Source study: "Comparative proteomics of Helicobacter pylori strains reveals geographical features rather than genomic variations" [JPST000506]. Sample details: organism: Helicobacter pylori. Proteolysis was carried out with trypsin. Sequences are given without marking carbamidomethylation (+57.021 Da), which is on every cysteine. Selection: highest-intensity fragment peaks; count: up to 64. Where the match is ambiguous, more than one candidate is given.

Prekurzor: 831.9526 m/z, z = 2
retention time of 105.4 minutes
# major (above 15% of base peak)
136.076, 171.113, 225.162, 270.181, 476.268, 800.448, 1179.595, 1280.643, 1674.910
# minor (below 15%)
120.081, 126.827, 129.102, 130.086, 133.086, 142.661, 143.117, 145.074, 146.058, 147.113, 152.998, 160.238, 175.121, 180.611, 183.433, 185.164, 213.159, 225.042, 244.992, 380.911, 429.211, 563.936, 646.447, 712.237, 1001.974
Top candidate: VAVITSYEPNITDLK (confidence 99%)
Elemental formula: C75H123N17O25; Monoisotopic mass: 1661.8876 Da; Backbone bonds with an ion: 7 of 14; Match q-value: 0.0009; Measured neutral mass: 1661.891 Da; Order not fixed by the main ion series: V1-A2, S6-E8, P9-I11, T12-L14
Ion assignments: {"y1": 147.113, "y4": 476.268, "y7": 800.448, "y10": 1179.595, "y11": 1280.643, "b2": 171.113, "b3": 270.181, "y1-H2O": 129.102, "y1-NH3": 130.086, "a2": 143.117, "internal VI-CO": 185.164, "internal VI": 213.159, "imm. Y": 136.076}